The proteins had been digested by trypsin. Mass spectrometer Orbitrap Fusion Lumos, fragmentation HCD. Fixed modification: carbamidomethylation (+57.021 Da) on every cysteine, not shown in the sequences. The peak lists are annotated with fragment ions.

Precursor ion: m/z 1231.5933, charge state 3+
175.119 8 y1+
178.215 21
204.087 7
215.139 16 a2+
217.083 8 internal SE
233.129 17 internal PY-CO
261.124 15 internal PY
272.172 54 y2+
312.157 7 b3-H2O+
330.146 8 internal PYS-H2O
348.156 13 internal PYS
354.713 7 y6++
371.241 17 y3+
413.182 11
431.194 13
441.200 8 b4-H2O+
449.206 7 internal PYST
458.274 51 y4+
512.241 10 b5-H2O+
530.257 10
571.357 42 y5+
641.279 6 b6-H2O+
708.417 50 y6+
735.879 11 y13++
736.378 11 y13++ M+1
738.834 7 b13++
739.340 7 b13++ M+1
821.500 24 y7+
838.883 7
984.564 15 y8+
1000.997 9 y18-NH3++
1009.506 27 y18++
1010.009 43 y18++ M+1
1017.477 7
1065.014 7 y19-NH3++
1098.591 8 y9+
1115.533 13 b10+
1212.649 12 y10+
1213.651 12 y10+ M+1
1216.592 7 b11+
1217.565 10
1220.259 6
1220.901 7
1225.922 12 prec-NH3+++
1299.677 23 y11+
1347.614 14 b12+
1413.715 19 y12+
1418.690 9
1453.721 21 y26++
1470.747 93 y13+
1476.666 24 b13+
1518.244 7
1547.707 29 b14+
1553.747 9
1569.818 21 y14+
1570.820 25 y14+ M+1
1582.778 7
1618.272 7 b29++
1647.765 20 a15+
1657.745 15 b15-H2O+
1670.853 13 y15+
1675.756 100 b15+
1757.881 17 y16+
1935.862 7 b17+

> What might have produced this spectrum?
ELSEAEQATRTMEAQPYSTVGNSNNYLHLSVPR (confidence 99%)